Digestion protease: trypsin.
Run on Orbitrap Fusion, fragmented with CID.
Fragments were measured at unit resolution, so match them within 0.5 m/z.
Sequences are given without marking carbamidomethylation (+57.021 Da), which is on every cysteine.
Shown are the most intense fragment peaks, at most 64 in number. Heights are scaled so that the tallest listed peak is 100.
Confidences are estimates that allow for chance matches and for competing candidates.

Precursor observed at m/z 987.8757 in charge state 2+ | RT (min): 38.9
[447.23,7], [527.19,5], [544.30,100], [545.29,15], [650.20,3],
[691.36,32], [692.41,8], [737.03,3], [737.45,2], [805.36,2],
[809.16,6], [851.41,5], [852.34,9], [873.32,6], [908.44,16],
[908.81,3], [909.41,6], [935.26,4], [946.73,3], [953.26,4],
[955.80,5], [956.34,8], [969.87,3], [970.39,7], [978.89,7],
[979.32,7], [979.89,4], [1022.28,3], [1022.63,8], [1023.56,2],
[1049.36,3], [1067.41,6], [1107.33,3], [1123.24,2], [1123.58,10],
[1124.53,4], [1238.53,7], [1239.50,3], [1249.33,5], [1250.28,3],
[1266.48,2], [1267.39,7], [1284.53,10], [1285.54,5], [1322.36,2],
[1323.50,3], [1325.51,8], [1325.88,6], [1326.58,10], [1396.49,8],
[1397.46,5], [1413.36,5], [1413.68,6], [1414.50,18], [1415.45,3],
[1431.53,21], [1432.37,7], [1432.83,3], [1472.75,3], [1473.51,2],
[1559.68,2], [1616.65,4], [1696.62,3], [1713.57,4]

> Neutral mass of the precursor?
1973.737 Da, the result of (m/z minus 1.00728) times 2.

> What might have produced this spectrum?
NDEGSM[Oxidation]SDTNGCFPGQSR (confidence 99%)

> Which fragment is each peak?
447.23 [y4] | 544.30 [y5] | 545.29 [y5 13C] | 650.20 [b6] | 691.36 [y6] | 692.41 [y6 13C] | 737.03 [y13++] | 851.41 [y7] | 852.34 [b8] | 908.44 [y8] | 935.26 [b9-H2O] | 953.26 [b9] | 978.89 [prec-H2O++] | 1022.63 [y9] | 1023.56 [y9 13C] | 1049.36 [b10-H2O] | 1067.41 [b10] | 1107.33 [b11-NH3] | 1123.58 [y10] | 1238.53 [y11] | 1239.50 [y11 13C] | 1266.48 [b12-H2O] | 1267.39 [b12-NH3] | 1284.53 [b12] | 1285.54 [b12 13C] | 1325.51 [y12] | 1414.50 [b13-NH3] | 1415.45 [b13-NH3 13C] | 1431.53 [b13] | 1432.37 [b13 13C] | 1472.75 [y13] | 1559.68 [y14] | 1616.65 [y15] | 1696.62 [b16-NH3] | 1713.57 [b16]